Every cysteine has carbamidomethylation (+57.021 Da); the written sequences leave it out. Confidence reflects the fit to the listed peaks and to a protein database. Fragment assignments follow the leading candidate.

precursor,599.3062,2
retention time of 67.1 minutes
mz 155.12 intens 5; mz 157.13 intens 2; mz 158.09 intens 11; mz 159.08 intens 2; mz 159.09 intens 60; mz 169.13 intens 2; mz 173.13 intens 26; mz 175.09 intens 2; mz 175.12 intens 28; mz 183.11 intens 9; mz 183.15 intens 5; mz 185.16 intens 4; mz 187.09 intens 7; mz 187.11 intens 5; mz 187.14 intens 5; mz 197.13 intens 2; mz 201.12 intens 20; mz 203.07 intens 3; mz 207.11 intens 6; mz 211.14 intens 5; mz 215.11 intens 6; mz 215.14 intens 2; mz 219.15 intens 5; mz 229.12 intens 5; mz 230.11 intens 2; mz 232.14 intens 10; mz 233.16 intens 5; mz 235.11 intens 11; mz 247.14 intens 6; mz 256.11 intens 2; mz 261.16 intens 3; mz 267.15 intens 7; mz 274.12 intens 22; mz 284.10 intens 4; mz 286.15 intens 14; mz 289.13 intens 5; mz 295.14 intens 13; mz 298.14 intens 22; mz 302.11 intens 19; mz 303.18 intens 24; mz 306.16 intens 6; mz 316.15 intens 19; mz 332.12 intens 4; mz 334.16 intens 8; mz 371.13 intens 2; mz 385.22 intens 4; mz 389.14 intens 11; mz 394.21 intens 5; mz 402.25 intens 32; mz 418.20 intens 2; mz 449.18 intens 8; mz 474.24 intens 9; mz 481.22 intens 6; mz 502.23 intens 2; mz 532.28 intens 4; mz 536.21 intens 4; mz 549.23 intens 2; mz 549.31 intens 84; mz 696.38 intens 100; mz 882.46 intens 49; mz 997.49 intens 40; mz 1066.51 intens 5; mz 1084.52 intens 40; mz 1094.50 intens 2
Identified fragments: 158.09 (y(1)-NH3) | 159.09 (immonium W) | 173.13 (a(2)) | 175.12 (y(1)) | 183.11 (b(2)-H2O) | 201.12 (b(2)) | 203.07 (internal SD) | 215.11 (y(2)-NH3) | 219.15 (internal FV-CO) | 232.14 (y(2)) | 247.14 (internal FV) | 267.15 (internal FF-CO) | 274.12 (internal DW-CO) | 286.15 (y(3)-NH3) | 295.14 (internal FF) | 298.14 (b(3)-H2O) | 302.11 (internal DW) | 303.18 (y(3)) | 306.16 (internal WF-CO) | 316.15 (b(3)) | 334.16 (internal WF) | 371.13 (internal SDW-H2O) | 385.22 (y(4)-NH3) | 389.14 (internal SDW) | 394.21 (internal FFV) | 402.25 (y(4)) | 449.18 (internal DWF) | 474.24 (a(4)) | 481.22 (internal WFF) | 502.23 (b(4)) | 532.28 (y(5)-NH3) | 536.21 (internal SDWF) | 549.31 (y(5)) | 696.38 (y(6)) | 882.46 (y(7)) | 997.49 (y(8)) | 1066.51 (y(9)-H2O) | 1084.52 (y(9))
Peptide call: LSDWFFVAGR
Assignment confidence: confident, 99%
Modified residues: none; Elemental formula: C58H80N14O14; Matched intensity: 88%; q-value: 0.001; Residues the ladder does not order: none

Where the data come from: Experimental condition: organism: marine metagenome; setting: surface seawater, about 6 m depth, South Pacific Ocean. Protease: trypsin. For these measurements the instrument was Q Exactive HF and fragmentation was done by HCD.